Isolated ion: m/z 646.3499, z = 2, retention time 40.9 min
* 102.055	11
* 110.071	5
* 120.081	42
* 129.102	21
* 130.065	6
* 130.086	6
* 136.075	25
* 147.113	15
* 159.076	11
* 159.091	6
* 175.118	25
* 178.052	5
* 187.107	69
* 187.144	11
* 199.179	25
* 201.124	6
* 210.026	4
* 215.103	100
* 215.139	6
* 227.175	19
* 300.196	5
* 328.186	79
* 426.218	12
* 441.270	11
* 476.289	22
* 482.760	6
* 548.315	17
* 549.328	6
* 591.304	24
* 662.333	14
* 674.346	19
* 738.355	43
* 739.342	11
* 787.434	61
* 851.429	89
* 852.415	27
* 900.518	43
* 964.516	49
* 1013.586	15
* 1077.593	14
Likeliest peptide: DVIILM(ox)DSITR - high
Calculated mass: 1290.6853 Da | Explained intensity: 75% | Backbone bonds with an ion: 7 of 10 | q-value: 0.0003 | Observed mass: 1290.685 Da | Residues whose order the peaks leave open: D1-V2, S8-T10
Ion assignments:
ion	m/z
y1	175.118
a2	187.107
internal-IT-CO	187.144
internal-II-CO	199.179
internal-SI	201.124
b2	215.103
internal-IT	215.139
internal-II	227.175
a3	300.196
b3	328.186
y7(2+)	426.218
b4	441.270
y4	476.289
y8(2+)	482.760
y5	591.304
y6-CH4SO	674.346
y6	738.355
y7-CH4SO	787.434
y7	851.429
y8-CH4SO	900.518
y8	964.516
y9	1077.593

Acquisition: The sample under study is from Bacillus subtilis. Conditions of this sample: strain: NCIB3610. The protease here was trypsin. Note that the instrument was Q Exactive.